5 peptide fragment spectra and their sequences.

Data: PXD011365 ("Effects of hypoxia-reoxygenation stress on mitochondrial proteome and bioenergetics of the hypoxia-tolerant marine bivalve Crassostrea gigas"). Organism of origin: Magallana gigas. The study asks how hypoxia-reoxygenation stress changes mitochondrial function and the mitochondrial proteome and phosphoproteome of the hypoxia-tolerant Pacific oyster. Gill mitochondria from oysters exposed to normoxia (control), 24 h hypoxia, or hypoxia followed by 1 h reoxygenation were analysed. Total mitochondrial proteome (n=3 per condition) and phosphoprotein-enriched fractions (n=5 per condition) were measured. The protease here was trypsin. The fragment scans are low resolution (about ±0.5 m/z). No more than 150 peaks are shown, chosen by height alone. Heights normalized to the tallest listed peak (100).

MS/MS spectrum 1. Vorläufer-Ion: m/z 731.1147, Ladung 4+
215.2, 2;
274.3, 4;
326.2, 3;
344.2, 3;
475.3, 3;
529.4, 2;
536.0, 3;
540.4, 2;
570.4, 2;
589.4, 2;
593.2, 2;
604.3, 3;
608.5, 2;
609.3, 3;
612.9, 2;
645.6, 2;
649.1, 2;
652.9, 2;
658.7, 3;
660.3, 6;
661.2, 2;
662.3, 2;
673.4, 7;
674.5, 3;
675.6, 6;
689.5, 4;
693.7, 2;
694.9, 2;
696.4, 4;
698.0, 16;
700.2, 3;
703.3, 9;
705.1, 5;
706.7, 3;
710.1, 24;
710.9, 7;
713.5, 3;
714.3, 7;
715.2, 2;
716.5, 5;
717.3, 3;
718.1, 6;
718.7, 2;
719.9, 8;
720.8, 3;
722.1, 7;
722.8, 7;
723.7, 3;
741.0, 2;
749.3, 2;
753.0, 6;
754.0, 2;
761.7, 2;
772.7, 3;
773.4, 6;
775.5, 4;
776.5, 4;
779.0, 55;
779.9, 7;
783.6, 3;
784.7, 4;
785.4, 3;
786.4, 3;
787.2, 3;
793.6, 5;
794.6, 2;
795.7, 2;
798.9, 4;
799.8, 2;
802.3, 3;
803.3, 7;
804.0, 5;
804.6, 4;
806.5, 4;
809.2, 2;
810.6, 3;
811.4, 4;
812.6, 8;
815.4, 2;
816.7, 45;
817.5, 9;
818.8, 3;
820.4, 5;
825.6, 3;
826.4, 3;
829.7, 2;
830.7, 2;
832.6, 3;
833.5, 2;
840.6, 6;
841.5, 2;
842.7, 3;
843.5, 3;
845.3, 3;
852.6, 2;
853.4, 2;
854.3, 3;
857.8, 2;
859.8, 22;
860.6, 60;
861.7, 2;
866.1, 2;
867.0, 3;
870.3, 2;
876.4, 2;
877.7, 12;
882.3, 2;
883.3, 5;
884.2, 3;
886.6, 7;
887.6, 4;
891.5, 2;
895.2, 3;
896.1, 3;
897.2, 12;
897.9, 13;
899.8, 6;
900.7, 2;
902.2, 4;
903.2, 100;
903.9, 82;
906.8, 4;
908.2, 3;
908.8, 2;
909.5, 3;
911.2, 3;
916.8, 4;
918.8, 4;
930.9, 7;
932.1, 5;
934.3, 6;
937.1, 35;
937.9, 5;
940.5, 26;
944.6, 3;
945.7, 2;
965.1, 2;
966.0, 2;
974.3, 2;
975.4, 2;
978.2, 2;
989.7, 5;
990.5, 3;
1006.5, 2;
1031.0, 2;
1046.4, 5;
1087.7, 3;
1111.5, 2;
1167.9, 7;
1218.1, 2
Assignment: LTEMINELSTALTGVKHEQEYMEVR
Reliability: secure
Bond coverage: 8 of 24
Observed mass: 2920.430 Da
Ion assignments: y2 = 274.3 | y6 = 826.4 | y14²⁺ = 859.8 | y18³⁺ = 698.0 | y20³⁺ = 779.0 | y21³⁺ = 816.7 | y23³⁺ = 903.2 | b2 = 215.2 | b3 = 344.2 | b4 = 475.3 | y23-H2O³⁺ = 897.2 | b23-H2O³⁺ or b23-NH3³⁺ = 877.7 | y24³⁺ or y16-H2O²⁺ = 937.1

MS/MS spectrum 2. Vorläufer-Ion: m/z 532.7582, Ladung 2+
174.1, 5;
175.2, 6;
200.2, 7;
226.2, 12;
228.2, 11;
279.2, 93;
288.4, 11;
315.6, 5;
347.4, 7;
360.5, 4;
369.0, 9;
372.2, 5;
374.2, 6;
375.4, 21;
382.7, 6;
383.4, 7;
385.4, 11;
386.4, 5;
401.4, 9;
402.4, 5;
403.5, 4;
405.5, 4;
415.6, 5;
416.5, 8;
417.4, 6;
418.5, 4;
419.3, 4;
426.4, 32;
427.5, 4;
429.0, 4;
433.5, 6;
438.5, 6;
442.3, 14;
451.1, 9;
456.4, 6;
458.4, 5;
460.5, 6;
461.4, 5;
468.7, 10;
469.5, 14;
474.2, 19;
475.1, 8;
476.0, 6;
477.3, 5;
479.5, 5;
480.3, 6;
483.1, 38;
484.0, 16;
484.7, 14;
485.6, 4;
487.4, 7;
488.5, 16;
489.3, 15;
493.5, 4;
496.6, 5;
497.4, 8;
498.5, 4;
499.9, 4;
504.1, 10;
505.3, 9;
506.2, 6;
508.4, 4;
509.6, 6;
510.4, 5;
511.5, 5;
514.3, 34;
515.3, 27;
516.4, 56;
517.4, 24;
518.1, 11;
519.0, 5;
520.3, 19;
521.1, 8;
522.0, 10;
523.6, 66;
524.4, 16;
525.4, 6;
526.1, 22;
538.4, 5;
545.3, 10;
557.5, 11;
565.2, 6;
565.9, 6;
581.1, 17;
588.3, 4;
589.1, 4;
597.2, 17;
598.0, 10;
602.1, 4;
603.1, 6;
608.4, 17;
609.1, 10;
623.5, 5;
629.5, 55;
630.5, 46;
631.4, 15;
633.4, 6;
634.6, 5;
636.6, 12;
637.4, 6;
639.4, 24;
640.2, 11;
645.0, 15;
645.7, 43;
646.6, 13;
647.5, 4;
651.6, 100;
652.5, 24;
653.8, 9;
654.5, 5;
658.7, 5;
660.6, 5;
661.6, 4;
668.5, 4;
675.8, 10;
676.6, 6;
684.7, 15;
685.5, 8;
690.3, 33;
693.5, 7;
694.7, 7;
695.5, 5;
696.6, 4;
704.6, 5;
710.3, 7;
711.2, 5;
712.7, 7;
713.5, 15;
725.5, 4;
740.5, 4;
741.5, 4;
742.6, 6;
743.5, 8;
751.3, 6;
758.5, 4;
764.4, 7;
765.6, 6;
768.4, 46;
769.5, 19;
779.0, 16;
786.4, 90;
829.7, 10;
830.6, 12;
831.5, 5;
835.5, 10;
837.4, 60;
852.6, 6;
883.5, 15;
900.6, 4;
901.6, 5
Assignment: NLFYTFPY
Reliability: secure
Bond coverage: 6 of 7
Observed mass: 1063.502 Da
Ion assignments: y2 = 279.2 | y3 = 426.4 | y5 = 690.3 | y6 = 837.4 | b2 = 228.2 | b3 = 375.4 | b4 = 538.4 | b5 = 639.4 | b6 = 786.4 | b7 = 883.5 | b4-H2O = 520.3 | b6-H2O = 768.4 | a2 = 200.2 | prec-H2O²⁺ = 523.6 | y3 isotope = 427.5 | b4-H2O isotope = 521.1 | b6-H2O isotope = 769.5

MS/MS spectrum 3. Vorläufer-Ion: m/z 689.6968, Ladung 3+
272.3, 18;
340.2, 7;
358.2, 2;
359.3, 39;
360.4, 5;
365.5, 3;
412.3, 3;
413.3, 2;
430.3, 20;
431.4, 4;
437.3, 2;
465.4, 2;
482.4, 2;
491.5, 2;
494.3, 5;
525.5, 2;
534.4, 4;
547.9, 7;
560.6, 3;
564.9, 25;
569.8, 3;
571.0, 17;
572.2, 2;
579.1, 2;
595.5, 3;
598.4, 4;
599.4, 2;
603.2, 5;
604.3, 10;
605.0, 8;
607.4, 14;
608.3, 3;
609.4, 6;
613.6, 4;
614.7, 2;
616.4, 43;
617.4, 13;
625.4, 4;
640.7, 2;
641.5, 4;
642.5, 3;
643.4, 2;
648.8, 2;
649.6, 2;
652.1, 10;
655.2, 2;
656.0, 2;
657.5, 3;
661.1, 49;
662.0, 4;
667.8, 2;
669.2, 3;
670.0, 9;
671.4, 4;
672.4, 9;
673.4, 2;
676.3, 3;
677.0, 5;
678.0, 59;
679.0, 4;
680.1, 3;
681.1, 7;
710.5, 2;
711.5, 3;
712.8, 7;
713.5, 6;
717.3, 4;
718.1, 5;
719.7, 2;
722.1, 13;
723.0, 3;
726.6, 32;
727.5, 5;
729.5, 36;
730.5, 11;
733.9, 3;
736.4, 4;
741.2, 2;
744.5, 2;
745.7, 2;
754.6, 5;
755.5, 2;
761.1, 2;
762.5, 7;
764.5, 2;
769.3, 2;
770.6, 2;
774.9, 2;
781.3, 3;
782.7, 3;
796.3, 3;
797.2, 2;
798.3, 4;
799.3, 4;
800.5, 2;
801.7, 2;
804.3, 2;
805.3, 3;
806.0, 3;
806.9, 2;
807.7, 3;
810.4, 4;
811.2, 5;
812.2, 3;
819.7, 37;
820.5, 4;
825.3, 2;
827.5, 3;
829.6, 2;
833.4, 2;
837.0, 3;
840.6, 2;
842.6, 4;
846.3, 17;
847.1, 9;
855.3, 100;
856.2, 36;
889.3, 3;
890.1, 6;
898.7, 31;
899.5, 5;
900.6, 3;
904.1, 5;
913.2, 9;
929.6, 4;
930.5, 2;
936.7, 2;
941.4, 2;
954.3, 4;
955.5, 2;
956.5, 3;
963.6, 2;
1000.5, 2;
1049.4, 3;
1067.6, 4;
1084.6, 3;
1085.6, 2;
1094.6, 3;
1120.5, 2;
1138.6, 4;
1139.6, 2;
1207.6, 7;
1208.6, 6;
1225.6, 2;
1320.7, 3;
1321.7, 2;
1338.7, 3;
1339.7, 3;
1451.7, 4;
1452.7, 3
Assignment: ELDPGLEEAIASIIWASPR
Reliability: secure
Bond coverage: 11 of 18
Observed mass: 2066.069 Da
Ion assignments: y2 = 272.3 | y3 = 359.3 | y4 = 430.3 | y5 = 616.4 | y6 = 729.5 | y7 = 842.6 | y8 = 929.6 | y13²⁺ = 722.1 | y17²⁺ = 913.2 | b3 = 358.2 | b6 = 625.4 | b10 = 1067.6 | b11 = 1138.6 | b12 = 1225.6 | b13 = 1338.7 | b13²⁺ = 670.0 | b14 = 1451.7 | b14²⁺ = 726.6 | b15²⁺ = 819.7 | b16²⁺ = 855.3 | b17²⁺ = 898.7 | y4-H2O = 412.3 | y5-H2O = 598.4 | y6-H2O = 711.5 | b3-H2O = 340.2 | b4-H2O = 437.3 | b5-H2O = 494.3 | b6-H2O = 607.4 | b7-H2O = 736.4 | b12-H2O²⁺ = 604.3 | b13-H2O²⁺ = 661.1 | b16-H2O²⁺ = 846.3 | y3 isotope = 360.4 | y4 isotope = 431.4 | y5-H2O isotope = 599.4 | b6-H2O isotope = 608.3 | y5 isotope = 617.4 | y6 isotope = 730.5 | y8 isotope = 930.5 | b11 isotope = 1139.6 | b13 isotope = 1339.7 | b14 isotope = 1452.7

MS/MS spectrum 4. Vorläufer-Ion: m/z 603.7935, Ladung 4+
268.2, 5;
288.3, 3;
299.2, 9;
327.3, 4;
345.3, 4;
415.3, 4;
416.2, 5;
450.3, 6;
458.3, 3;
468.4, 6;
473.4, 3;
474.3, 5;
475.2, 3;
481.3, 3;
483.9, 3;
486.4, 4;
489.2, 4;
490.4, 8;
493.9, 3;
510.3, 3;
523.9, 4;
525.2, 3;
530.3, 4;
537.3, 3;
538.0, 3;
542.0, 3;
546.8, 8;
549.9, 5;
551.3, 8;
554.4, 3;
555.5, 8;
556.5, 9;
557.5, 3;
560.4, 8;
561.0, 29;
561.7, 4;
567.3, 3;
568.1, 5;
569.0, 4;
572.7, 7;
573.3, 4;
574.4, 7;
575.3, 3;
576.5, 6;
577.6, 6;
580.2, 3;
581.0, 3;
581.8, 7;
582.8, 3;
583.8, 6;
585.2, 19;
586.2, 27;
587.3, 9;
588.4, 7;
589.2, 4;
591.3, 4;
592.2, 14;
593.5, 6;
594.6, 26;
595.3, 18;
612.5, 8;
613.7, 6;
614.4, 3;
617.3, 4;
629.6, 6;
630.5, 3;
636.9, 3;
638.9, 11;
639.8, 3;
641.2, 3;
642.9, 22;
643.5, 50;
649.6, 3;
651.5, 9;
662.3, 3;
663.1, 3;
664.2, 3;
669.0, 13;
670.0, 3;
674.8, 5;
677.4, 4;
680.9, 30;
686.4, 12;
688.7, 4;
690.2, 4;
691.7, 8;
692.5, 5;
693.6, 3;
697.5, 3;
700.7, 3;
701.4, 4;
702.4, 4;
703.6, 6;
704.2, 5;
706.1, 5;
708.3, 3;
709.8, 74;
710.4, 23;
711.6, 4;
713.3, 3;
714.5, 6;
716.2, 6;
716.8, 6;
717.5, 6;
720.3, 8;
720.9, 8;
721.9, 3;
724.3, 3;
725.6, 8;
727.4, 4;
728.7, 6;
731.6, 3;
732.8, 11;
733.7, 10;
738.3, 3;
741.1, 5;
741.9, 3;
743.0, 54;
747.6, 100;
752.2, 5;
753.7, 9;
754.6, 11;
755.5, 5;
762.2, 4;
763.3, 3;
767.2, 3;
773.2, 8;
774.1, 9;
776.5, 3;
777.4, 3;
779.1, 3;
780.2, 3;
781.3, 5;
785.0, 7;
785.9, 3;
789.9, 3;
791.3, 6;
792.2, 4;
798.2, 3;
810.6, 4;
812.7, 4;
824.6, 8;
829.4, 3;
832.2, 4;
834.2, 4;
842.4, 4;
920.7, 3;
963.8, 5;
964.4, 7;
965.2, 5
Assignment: ATISLSGDDIYEAMKYEGGVHR
Reliability: secure
Bond coverage: 9 of 21
Observed mass: 2411.145 Da
Ion assignments: y11²⁺ = 638.9 | y12²⁺ = 720.3 | y15³⁺ = 595.3 | y18³⁺ = 680.9 | y19³⁺ = 709.8 | y20³⁺ = 747.6 | b5 = 486.4 | b6 = 573.3 | b13²⁺ = 669.0 | b7-H2O = 612.5

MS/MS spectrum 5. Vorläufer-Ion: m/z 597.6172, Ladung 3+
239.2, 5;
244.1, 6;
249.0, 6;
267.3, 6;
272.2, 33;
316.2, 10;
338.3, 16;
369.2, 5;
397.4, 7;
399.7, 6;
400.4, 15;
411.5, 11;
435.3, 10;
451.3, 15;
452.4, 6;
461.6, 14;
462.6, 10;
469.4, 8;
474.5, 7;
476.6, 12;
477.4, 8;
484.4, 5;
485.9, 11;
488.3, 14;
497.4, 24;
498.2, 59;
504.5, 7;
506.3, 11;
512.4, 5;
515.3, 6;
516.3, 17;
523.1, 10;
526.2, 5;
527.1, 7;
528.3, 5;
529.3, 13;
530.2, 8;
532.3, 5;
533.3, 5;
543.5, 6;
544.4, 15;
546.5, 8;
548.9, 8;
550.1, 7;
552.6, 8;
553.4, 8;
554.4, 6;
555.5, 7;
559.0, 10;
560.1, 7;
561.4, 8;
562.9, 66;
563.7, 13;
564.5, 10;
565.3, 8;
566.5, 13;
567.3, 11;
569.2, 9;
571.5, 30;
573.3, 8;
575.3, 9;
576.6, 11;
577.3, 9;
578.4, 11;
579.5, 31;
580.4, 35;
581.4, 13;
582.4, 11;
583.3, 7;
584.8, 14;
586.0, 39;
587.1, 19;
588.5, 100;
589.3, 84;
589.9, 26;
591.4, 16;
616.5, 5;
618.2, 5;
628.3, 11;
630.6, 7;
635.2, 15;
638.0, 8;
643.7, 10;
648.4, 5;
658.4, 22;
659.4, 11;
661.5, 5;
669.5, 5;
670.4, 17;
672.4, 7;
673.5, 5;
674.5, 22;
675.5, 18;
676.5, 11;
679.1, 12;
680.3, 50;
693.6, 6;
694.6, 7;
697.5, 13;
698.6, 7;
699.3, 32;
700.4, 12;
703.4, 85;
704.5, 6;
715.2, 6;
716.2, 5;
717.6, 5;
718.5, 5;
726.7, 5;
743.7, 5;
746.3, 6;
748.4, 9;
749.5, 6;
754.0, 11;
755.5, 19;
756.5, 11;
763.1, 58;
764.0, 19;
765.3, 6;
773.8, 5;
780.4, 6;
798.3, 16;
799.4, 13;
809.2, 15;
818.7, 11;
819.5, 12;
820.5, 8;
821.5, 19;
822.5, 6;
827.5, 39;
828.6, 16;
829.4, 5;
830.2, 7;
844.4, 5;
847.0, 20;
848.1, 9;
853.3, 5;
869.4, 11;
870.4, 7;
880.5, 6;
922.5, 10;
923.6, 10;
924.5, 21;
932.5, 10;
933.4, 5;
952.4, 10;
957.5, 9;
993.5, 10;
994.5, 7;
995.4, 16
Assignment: HEMTEAVATYEEKPR
Reliability: secure
Bond coverage: 13 of 14
Observed mass: 1789.830 Da
Ion assignments: y2 = 272.2 | y3 = 400.4 | y4 = 529.3 | y5 = 658.4 | y6 = 821.5 | y7 = 922.5 | y8 = 993.5 | y8²⁺ = 497.4 | y12²⁺ = 697.5 | y13²⁺ = 763.1 | y14²⁺ = 827.5 | b2 = 267.3 | b5 = 628.3 | b6 = 699.3 | b7 = 798.3 | b8 = 869.4 | b8²⁺ = 435.3 | b9²⁺ = 485.9 | b14²⁺ = 809.2 | y5 isotope = 659.4 | b6 isotope = 700.4 | y6 isotope = 822.5 | b8 isotope = 870.4 | y8 isotope = 994.5